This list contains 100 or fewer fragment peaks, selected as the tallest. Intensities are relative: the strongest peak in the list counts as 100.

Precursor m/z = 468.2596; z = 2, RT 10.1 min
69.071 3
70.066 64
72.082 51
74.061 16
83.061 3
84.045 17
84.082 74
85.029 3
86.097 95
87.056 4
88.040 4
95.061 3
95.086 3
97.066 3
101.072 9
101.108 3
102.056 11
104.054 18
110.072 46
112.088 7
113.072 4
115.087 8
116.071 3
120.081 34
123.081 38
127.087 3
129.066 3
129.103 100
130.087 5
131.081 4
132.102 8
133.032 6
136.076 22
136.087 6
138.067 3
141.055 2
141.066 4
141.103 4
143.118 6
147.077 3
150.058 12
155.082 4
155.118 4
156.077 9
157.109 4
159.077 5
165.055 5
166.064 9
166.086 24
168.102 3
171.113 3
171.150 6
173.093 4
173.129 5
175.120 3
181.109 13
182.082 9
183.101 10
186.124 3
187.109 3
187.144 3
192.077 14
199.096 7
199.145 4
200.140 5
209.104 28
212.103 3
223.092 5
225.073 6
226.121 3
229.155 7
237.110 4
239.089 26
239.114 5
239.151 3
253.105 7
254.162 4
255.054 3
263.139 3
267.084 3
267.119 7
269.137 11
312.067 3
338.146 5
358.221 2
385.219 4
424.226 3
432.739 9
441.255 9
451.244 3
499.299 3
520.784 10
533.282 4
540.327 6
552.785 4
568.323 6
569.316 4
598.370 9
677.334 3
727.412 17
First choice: AHEVRNPL (0.85)
Modifications: none
Molecular formula: C40H66N14O12
Error: +6.6 ppm
Intensity explained: 36%
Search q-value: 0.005
Protein match: histidine kinase (NITMOv2_1387, A0A0K2GAB1)
Position in protein: 494-501
Protein's organism: Nitrospira moscoviensis
Neutral mass: 934.505 Da
Order not shown by the fragments: R5-N6
Peak labels: {"y1": 132.102, "y2": 229.155, "y4": 499.299, "y5": 598.370, "y6": 727.412, "y7++": 432.739, "b2": 209.104, "b3": 338.146, "y7-NH3++": 424.226, "a2": 181.109, "int. EVR": 385.219, "P immonium": 70.066, "V immonium": 72.082, "E-H2O immonium": 84.045, "L/I immonium": 86.097, "N immonium": 87.056, "E immonium": 102.056, "H immonium": 110.072, "R-NH3 immonium": 112.088}

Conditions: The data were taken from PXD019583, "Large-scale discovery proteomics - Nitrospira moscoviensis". Source organism: Nitrospira moscoviensis. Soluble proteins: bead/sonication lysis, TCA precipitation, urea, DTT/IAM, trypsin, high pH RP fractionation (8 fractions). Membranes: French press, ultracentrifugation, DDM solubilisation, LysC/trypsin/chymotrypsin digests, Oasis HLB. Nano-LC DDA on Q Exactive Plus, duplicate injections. Conditions of this sample: strain: M-1; genome: NZ_CP011801.1; material: cells; medium: NOB mineral salts medium with nitrite; setting: membrane bioreactor, steady state; extract: membrane protein fraction (DDM solubilised). Proteins were cut into peptides with chymotrypsin.